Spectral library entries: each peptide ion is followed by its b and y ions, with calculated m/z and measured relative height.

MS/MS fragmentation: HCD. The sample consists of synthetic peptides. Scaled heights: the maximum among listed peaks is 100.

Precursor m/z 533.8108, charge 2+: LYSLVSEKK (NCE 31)
147.113 = 3% <y1+>
275.208 = 13% <y2+>
277.155 = 21% <b2+>
364.187 = 10% <b3+>
395.737 = 4% <y7++>
404.250 = 3% <y3+>
477.271 = 9% <b4+>
491.282 = 17% <y4+>
590.351 = 21% <y5+>
703.435 = 13% <y6+>
790.467 = 100% <y7+>
953.530 = 22% <y8+>

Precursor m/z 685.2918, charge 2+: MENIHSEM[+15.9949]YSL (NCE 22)
132.102 = 10% <y1+>
219.134 = 62% <y2+>
261.090 = 16% <b2+>
375.133 = 7% <b3+>
382.197 = 18% <y3+>
488.217 = 3% <b4+>
494.697 = 37% <b8++>
529.233 = 6% <y4+>
576.228 = 43% <b9++>
619.744 = 100% <b10++>
625.276 = 12% <b5+>
658.275 = 2% <y5+>
712.308 = 4% <b6+>
745.307 = 4% <y6+>
841.351 = 12% <b7+>
882.366 = 8% <y7+>
988.386 = 56% <b8+>
995.450 = 4% <y8+>
1109.493 = 13% <y9+>
1151.450 = 61% <b9+>
1238.482 = 14% <b10+>

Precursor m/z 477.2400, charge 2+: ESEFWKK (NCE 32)
147.113 = 82% <y1+>
217.082 = 25% <b2+>
275.208 = 100% <y2+>
304.681 = 18% <y4++>
346.124 = 3% <b3+>
369.203 = 7% <y5++>
412.719 = 27% <y6++>
461.287 = 89% <y3+>
608.355 = 100% <y4+>
737.398 = 41% <y5+>
807.367 = 14% <b6+>
824.430 = 30% <y6+>

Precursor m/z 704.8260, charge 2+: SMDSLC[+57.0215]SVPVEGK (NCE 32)
147.113 = 3% <y1+>
204.134 = 14% <y2+>
219.080 = 18% <b2+>
333.177 = 19% <y3+>
334.107 = 16% <b3+>
421.139 = 9% <b4+>
432.245 = 4% <y4+>
438.218 = 2% <y8++>
529.298 = 100% <y5+>
534.223 = 3% <b5+>
628.366 = 8% <y6+>
715.398 = 15% <y7+>
875.429 = 26% <y8+>
988.513 = 5% <y9+>
1075.545 = 5% <y10+>
1190.572 = 7% <y11+>

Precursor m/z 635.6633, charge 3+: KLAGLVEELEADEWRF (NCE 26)
166.086 = 15% <y1+>
242.186 = 3% <b2+>
291.702 = 1% <b6++>
313.223 = 5% <b3+>
319.158 = 2% <y4++>
322.187 = 21% <y2+>
356.224 = 6% <b7++>
370.245 = 2% <b4+>
376.672 = 6% <y5++>
412.190 = 9% <y6++>
420.745 = 27% <b8++>
476.712 = 7% <y7++>
477.287 = 16% <b9++>
483.329 = 26% <b5+>
508.267 = 51% <y3+>
533.254 = 9% <y8++>
541.808 = 30% <b10++>
577.327 = 8% <b11++>
582.397 = 29% <b6+>
597.775 = 2% <y9++>
634.840 = 7% <b12++>
637.309 = 32% <y4+>
662.296 = 1% <y10++>
699.362 = 5% <b13++>
711.440 = 24% <b7+>
711.830 = 1% <y11++>
752.336 = 84% <y5+>
792.401 = 1% <b14++>
823.373 = 100% <y6+>
840.483 = 96% <b8+>
870.452 = 22% <b15++>
952.416 = 67% <y7+>
953.567 = 39% <b9+>
1065.500 = 8% <y8+>
1082.609 = 20% <b10+>
1153.646 = 4% <b11+>
1194.543 = 3% <y9+>
1268.673 = 2% <b12+>
1397.716 = 2% <b13+>

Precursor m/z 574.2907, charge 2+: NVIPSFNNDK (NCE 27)
214.119 = 55% <b2+>
327.203 = 21% <b3+>
411.193 = 13% <y7++>
467.735 = 8% <y8++>
490.226 = 2% <y4+>
637.294 = 2% <y5+>
724.326 = 4% <y6+>
821.379 = 100% <y7+>
934.463 = 20% <y8+>

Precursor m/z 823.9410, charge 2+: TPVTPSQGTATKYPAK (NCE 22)
199.108 = 9% <b2+>
298.176 = 27% <b3+>
315.203 = 51% <y3+>
399.224 = 74% <b4+>
478.266 = 17% <y4+>
624.833 = 47% <y12++>
675.357 = 54% <y13++>
715.370 = 11% <b14++>
724.891 = 19% <y14++>
773.417 = 18% <y15++>
1041.521 = 8% <b11+>
1169.616 = 10% <b12+>
1248.658 = 100% <y12+>
1332.679 = 34% <b13+>
1349.706 = 17% <y13+>
1448.774 = 11% <y14+>